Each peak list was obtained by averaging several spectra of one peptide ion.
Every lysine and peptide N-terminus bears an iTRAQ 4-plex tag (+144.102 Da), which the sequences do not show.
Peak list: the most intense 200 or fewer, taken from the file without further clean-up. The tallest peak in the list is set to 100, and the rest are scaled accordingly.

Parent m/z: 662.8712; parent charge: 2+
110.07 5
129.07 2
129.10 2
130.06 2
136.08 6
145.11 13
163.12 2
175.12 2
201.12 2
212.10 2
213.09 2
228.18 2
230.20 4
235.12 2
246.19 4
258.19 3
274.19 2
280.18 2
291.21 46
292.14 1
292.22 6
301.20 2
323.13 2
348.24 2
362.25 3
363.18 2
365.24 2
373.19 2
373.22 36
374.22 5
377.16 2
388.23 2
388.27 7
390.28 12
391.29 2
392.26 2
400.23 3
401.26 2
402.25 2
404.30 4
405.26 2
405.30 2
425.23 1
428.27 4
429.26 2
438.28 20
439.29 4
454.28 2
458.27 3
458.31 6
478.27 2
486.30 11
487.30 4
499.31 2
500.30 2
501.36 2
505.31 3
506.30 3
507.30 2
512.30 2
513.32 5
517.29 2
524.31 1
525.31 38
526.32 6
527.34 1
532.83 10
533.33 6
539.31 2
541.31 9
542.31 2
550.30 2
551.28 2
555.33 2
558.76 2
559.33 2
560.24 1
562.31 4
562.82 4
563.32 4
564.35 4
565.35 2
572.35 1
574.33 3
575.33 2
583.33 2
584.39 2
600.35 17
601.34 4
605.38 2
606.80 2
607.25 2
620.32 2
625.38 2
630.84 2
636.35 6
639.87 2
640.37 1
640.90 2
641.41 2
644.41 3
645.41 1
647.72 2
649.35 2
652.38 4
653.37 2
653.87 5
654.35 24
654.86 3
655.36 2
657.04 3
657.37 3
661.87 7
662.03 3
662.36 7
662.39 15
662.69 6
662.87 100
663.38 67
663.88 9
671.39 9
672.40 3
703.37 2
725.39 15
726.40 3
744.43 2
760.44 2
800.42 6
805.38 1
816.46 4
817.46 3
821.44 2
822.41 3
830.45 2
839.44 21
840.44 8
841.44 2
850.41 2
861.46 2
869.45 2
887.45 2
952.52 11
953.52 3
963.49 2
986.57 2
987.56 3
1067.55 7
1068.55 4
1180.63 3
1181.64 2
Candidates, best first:
* IDINAESFK - 0.99
Modifications: only the fixed ones
Bond coverage: 8 of 8
Ion assignments: 662.87 [precursor++]; 663.38 [precursor++ isotope]; 291.21 [y1+]; 525.31 [y3+]; 373.22 [b2+]; 654.35 [y4+]; 839.44 [y6+]; 438.28 [y2+]; 600.35 [b4+]; 725.39 [y5+]; 145.11 [intact tag]; 486.30 [b3+]; 952.52 [y7+]; 671.39 [b5+]; 663.88 [precursor++ 2nd isotope]; 840.44 [y6+ isotope]; 1067.55 [y8+]; 526.32 [y3+ isotope]; 636.35 [y4-H2O+]; 458.31 [a3+]; 800.42 [b6+]; 292.22 [y1+ isotope]; 374.22 [b2+ isotope]; 653.87 [precursor-H2O++]; 439.29 [y2+ isotope]; 487.30 [b3+ isotope]; 1068.55 [y8+ isotope]; 601.34 [b4+ isotope]; 230.20 [a1+]; 953.52 [y7+ isotope]; 672.40 [b5+ isotope]; 258.19 [b1+]; 726.40 [y5+ isotope]; 822.41 [y6-NH3+]; 507.30 [y3-H2O+]; 274.19 [y1-NH3+]; 869.45 [b7-H2O+]; 887.45 [b7+]; 655.36 [y4+ isotope]; 841.44 [y6+ 2nd isotope]; 653.37 [b5-H2O+]; 572.35 [a4+]

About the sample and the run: The material is from Plasmodium falciparum. Fragmentation was done with HCD.